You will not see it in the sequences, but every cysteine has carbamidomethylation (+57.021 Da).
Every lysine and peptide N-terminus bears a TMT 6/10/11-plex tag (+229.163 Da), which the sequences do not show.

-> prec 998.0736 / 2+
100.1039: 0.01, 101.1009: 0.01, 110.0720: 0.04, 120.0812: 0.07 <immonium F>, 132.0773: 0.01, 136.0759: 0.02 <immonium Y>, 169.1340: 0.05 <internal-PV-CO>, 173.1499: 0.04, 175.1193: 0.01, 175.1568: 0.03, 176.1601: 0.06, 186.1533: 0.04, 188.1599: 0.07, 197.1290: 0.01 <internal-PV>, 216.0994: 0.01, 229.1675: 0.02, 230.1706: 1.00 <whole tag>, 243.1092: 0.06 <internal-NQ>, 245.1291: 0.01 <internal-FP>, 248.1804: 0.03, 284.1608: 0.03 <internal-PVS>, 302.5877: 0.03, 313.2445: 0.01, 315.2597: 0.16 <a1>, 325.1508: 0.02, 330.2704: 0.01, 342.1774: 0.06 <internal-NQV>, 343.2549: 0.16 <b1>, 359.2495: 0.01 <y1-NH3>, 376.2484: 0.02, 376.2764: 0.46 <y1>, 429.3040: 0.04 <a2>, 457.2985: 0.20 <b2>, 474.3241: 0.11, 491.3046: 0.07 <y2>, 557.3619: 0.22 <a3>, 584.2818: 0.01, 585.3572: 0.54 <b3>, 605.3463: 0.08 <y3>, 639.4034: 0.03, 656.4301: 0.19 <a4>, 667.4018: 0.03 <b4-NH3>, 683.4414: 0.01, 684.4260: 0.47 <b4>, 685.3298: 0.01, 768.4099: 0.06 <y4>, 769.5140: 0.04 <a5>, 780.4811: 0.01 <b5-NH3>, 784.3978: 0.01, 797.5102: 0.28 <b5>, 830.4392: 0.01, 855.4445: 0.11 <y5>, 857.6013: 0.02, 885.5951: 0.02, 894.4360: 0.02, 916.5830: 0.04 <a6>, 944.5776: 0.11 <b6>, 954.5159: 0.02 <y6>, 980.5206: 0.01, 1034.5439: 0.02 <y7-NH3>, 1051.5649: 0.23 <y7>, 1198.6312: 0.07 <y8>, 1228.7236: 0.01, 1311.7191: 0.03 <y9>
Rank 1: LNQVIFPVSYNDK (99%)
Modifications: only the fixed ones; Calculated mass: 1994.1243 Da; Intensity explained: 87%; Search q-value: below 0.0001; Source protein: N-alpha-acetyltransferase 50 (Naa50, Q6PGB6); Position in protein: 22-34; Organism: Mus musculus; Residues the ladder does not order: none

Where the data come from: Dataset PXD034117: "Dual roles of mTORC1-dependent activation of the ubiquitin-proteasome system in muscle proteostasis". The sample is from Mus musculus. Experimental condition: material: skeletal muscle. Proteins were digested with trypsin. Spectra were acquired on Q Exactive HF.